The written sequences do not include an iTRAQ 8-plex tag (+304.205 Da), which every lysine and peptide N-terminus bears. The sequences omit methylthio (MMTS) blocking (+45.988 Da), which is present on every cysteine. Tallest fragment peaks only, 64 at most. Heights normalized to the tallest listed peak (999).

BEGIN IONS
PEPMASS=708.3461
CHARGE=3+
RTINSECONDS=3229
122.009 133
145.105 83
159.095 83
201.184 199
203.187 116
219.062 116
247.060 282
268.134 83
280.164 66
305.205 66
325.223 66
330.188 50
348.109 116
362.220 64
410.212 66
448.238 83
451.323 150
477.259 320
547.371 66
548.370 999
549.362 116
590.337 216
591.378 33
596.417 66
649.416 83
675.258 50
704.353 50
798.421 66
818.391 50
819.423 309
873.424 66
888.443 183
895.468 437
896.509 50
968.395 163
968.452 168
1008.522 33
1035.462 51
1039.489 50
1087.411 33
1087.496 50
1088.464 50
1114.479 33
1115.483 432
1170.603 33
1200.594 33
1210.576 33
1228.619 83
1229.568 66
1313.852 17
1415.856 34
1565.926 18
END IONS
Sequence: GDLNDCFIPCTPK
Conf.: 99%
Modifications: only the fixed ones
Formula: C77[13C]14H147N21[15N]2O26S4
Calculated monoisotopic mass: 2122.0181 Da
Mass error: -0.8 ppm
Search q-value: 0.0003
Taxon: Homo sapiens
Measured neutral mass: 2122.016 Da
Peak labels:
448.24 → y5++
451.32 → y1
477.26 → b2
548.37 → y2
590.34 → b3
649.42 → y3
798.42 → y4
819.42 → b5
895.47 → y5
968.40 → b6
1115.48 → b7
1210.58 → b8-H2O

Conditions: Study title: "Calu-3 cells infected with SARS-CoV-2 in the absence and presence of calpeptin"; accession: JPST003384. The sample analysed here came from Homo sapiens. Experimental condition: strain: Calu-3; material: cells. Cleaved with trypsin. MS/MS acquired on TripleTOF 5600.